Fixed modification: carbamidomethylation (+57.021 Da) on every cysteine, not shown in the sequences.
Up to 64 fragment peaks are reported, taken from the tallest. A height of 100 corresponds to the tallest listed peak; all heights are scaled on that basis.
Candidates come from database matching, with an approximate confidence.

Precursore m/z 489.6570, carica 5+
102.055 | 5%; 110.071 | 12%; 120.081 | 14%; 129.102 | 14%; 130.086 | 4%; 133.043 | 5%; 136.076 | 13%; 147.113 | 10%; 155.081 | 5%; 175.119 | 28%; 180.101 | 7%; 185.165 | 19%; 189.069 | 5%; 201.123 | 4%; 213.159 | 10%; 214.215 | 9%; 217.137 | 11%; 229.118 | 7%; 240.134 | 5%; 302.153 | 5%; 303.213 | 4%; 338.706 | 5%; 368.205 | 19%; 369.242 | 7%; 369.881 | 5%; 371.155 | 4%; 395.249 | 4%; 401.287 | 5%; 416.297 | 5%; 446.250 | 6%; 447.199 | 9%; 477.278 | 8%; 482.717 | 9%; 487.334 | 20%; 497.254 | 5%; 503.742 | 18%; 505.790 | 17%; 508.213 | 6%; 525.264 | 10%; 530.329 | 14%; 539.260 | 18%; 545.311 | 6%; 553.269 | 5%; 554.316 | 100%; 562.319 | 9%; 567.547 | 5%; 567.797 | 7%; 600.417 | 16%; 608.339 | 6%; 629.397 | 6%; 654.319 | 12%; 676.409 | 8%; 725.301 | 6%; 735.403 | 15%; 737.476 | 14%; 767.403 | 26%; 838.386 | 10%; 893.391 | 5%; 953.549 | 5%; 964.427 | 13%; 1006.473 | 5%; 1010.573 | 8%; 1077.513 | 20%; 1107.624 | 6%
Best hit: IN(deam)AVAHACPAALM(ox)PGSEHLALKR 98%
PTMs: deamidation on N2 and oxidation on M13
Molecular formula: C105H174N32O31S2
Mass error: +0.9 ppm
Share of listed intensity explained: 53%
Peak identities: 102.06 = imm. E, 110.07 = imm. H, 133.04 = imm. C(cam), 155.08 = internal-PG, 175.12 = y1, 201.12 = a2, 229.12 = b2, 240.13 = internal-PAA, 303.21 = y2, 369.24 = y6²⁺, 369.88 = y10³⁺, 371.16 = internal-PGSE, 416.30 = y3, 477.28 = y8²⁺, 487.33 = y4, 503.74 = b10²⁺, 505.79 = y9²⁺, 508.21 = internal-PGSEH, 539.26 = b11²⁺, 545.31 = y10-H2O²⁺, 554.32 = y10²⁺, 600.42 = y5, 737.48 = y6, 838.39 = b8, 953.55 = y8, 1006.47 = b10, 1010.57 = y9, 1077.51 = b11, 1107.62 = y10

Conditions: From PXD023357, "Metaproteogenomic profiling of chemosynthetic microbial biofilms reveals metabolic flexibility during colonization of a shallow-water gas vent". Experimental condition: organism: microbial mat metagenome (Epsilon- and Gammaproteobacteria); material: filamentous microbial biofilm; setting: shallow-water marine gas vent, about 3 m depth; extract: total protein, Laemmli buffer and urea, in-gel trypsin digest; method: label-free nanoLC-MS/MS, C18, Q Exactive HF, data-dependent acquisition. Proteolysis: trypsin.